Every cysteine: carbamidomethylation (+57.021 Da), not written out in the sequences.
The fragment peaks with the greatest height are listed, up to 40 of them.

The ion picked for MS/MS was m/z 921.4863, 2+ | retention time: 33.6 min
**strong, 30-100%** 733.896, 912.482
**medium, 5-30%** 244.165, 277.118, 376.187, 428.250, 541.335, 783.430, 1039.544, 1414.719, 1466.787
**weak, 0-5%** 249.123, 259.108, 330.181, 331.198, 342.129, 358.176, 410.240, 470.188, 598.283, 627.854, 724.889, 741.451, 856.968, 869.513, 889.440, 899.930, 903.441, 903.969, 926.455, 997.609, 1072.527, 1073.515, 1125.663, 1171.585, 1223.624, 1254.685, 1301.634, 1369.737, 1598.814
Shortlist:
  EFVPDEQKQSILPSPK (confident)
Mods: none
Molecular formula: C83H132N20O27
Monoisotopic mass: 1840.9571 Da
Precursor error: +0.5 ppm
Share of listed intensity explained: 92%
Bonds covered: 13 of 15
Measured neutral mass: 1840.958 Da
Matched peaks:
244.165 y2
249.123 a2
259.108 b2-H2O
277.118 b2
331.198 y3
342.129 int. PDE
358.176 b3-H2O
376.187 b3
410.240 y4-H2O
428.250 y4
470.188 int. PDEQ
541.335 y5
598.283 int. PDEQK
627.854 y11++
724.889 y13-H2O++
733.896 y13++
741.451 y7
783.430 y14++
856.968 y15++
869.513 y8
912.482 prec-H2O++
997.609 y9
1125.663 y10
1301.634 b11
1369.737 y12
1414.719 b12
1466.787 y13
1598.814 b14

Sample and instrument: Conditions of this sample: run type: standard. Fragmentation technique: HCD. Source: synthetic peptides.